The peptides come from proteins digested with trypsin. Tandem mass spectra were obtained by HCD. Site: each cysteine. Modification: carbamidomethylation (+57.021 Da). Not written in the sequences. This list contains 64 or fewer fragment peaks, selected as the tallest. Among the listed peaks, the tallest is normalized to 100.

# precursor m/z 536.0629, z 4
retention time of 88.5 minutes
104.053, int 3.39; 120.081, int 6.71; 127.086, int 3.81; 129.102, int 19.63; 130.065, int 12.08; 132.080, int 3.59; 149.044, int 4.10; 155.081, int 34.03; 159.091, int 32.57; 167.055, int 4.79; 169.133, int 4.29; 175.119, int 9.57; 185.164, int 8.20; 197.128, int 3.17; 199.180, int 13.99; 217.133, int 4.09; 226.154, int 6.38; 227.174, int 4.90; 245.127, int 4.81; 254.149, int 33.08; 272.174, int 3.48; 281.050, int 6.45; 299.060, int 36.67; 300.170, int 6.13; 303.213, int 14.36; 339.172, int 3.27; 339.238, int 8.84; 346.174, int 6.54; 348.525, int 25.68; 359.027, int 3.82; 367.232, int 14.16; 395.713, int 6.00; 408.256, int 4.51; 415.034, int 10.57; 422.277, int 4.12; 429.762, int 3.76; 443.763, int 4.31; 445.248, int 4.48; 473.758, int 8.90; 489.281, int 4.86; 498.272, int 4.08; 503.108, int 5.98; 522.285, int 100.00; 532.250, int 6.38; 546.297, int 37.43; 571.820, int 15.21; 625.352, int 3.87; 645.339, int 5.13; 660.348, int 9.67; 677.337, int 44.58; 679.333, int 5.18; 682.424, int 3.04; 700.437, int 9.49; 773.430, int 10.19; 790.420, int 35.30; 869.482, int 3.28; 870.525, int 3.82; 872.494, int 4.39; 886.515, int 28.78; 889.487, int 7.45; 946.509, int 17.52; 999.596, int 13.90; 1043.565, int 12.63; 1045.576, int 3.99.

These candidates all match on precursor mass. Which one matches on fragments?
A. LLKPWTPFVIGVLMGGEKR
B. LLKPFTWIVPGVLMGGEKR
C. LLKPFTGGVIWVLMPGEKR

LLKPFTWIVPGVLMGGEKR, listed as B. Count the b and y ions that match: 13 for A, 21 for B and 5 for C.

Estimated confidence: very high
Identified fragments: y10++ at 522.285, y6 at 677.337, y5 at 546.297, y7 at 790.420, PG internal at 155.081, VPG internal at 254.149, imm W at 159.091, b7 at 886.515, y10+++ at 348.525, y9 at 946.509, y11++ at 571.820, y2 at 303.213, IVPG internal at 367.232, a2 at 199.180, b8 at 999.596, y10 at 1043.565, y1 at 175.119, b6 at 700.437, y9++ at 473.758, LKP internal at 339.238, y8 at 889.487, imm F at 120.081, PFT internal at 346.174, KP internal at 226.154, PFTW internal at 532.250, WI internal at 300.170, y7++ at 395.713, PFTWI internal at 645.339, b2 at 227.174, y4 at 489.281, PF internal at 245.127, y8++ at 445.248, b7++ at 443.763, b3-H2O++ at 169.133, PF-CO internal at 217.133, PGVLM internal at 498.272, PG-CO internal at 127.086, WI-CO internal at 272.174, imm M at 104.053, b7-NH3 at 869.482, y6++ at 339.172, VP internal at 197.128, b6-H2O at 682.424